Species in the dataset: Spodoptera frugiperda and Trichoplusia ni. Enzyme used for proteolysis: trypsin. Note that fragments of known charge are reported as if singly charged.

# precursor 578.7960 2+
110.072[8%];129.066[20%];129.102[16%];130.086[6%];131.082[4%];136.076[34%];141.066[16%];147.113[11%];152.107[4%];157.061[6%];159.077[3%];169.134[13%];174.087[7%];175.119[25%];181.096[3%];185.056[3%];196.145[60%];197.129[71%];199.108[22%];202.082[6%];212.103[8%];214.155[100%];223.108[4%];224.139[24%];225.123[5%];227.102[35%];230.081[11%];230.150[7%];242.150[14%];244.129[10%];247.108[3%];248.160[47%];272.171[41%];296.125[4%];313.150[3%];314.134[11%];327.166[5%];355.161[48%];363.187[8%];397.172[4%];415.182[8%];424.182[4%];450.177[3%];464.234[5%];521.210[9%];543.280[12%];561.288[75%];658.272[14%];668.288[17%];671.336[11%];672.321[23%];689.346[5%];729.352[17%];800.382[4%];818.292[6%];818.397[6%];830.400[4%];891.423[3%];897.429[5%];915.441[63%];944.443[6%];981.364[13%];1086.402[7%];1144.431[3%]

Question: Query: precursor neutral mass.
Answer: Subtract 1.00728 from the m/z and multiply the result by 2: 1155.577 Da.

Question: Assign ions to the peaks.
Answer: y1+ (147.11) | y2+ (248.16) | y3+ (363.19) | y4+ (464.23) | y5+ (561.29) | y6+ (689.35) | y8+ (915.44) | b2+ (242.15) | y1-H2O+ (129.10) | y1-NH3+ (130.09) | y2-H2O+ (230.15) | y5-H2O+ (543.28) | y6-H2O+ (671.34) | y6-NH3+ (672.32) | y7-H2O+ (800.38) | y8-H2O+ (897.43) | b2-H2O+ (224.14) | b2-NH3+ (225.12) | b8-H2O+ (891.42) | a2+ (214.16) | internal-PT-H2O (181.10) | internal-PT (199.11) | internal-PE (227.10) | internal-PTD-H2O (296.13) | internal-PTD (314.13) | internal-QPT (327.17) | internal-PEQ (355.16) | internal-PTDT (415.18) | internal-PEQPTD (668.29)

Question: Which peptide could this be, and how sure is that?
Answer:
1. QLPEQPTDTK (99%)

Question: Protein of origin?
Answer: X-ray repair cross-complementing protein 5 (LOC118272184, A0A9R0D8J9, Spodoptera frugiperda), residues 93 to 102.

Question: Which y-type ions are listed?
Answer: y1, y2, y3, y4, y5, y6 and y8.

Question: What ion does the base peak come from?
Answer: For m/z 214.155, the assignment is a2+: the first 2 residues (QL), charge 1+, minus CO.

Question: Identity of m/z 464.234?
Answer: m/z 464.234 is labelled y4+, which refers to the last 4 residues (TDTK), charge 1+.